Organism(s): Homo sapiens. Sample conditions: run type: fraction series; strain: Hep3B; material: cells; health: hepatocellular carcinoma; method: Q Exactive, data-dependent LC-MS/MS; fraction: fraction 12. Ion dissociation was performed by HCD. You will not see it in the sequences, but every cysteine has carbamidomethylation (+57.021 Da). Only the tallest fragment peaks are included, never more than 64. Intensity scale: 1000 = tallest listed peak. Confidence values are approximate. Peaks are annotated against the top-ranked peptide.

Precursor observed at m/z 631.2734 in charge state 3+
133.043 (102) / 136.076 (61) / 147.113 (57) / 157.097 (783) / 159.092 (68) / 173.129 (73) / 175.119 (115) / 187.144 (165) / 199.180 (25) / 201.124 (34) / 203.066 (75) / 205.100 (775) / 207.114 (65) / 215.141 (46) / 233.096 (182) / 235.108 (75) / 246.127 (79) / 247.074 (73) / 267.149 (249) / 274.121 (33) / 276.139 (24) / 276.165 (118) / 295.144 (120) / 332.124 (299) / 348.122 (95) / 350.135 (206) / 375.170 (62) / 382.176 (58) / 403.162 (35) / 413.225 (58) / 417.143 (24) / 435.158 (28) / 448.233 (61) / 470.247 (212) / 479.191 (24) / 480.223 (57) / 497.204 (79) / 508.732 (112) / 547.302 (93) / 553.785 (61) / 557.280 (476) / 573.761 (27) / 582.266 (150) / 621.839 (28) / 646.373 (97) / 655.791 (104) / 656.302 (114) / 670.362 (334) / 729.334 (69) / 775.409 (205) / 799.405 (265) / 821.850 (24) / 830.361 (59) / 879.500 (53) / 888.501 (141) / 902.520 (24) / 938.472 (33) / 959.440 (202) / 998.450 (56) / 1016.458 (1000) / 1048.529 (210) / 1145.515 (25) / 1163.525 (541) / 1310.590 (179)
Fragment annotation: 175.119 is y1+ | 276.165 is y2+ | 413.225 is y3+ | 207.114 is y3++ | 470.247 is y4+ | 557.280 is y5+ | 670.362 is y6+ | 799.405 is y7+ | 959.440 is y8+ | 480.223 is y8++ | 1016.458 is y9+ | 508.732 is y9++ | 1163.525 is y10+ | 582.266 is y10++ | 1310.590 is y11+ | 729.334 is y12++ | 830.361 is y14++ | 233.096 is b2+ | 348.122 is b3+ | 435.158 is b4+ | 998.450 is y9-H2O+ | 1145.515 is y10-H2O+ | 821.850 is y14-NH3++ | 417.143 is b4-H2O+ | 205.100 is a2+ | 173.129 is internal LS-CO | 201.124 is internal LS | 203.066 is internal DS | 235.108 is internal SF | 247.074 is internal MD | 267.149 is internal FF-CO | 295.144 is internal FF | 332.124 is internal DSF-H2O | 350.135 is internal DSF | 382.176 is internal SFF | 403.162 is internal CEL | 497.204 is internal DSFF | 133.043 is imm. C(cam)
Candidate: TMDSFFFGCELSGHTR (very high)
Elemental formula: C82H118N22O26S2; Calculated mass: 1890.8029 Da; Error: -2.4 ppm; Intensity explained: 71%; Bond coverage: 14 of 15; Organism: Homo sapiens
Probably co-isolated: TLCLEVVLCR (2+, m/z 631.83): 215.141 is b2+ | 375.170 is b3+ | 448.233 is y3+ | 547.302 is y4+ | 646.373 is y5+ | 775.409 is y6+ | 888.501 is y7+ | 1048.529 is y8+